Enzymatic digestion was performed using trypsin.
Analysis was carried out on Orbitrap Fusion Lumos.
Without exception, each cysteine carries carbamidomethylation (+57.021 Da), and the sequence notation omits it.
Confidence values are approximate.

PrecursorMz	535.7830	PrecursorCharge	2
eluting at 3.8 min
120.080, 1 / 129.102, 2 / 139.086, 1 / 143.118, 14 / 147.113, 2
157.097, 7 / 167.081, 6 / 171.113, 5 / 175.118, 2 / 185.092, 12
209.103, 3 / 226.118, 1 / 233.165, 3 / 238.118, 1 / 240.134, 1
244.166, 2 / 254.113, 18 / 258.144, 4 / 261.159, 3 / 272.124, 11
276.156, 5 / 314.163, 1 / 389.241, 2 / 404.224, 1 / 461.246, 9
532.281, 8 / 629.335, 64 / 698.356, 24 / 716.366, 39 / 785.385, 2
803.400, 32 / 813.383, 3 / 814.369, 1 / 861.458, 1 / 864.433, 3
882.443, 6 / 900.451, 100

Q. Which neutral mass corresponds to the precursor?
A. In daltons, 1069.551, from (m/z − 1.00728) × 2.

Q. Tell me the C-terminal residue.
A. That is arginine (R).

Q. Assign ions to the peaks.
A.
  143.118 a2
  157.097 PS-CO internal
  167.081 PS-H2O internal
  171.113 b2
  175.118 y1
  185.092 PS internal
  226.118 PAG internal
  254.113 PSS-H2O internal
  272.124 PSS internal
  404.224 y4
  461.246 y5
  532.281 y6
  629.335 y7
  698.356 y8-H2O
  716.366 y8
  785.385 y9-H2O
  803.400 y9
  882.443 y10-H2O
  900.451 y10

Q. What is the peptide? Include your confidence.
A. AVPSSPAGSAAR [secure, 99%]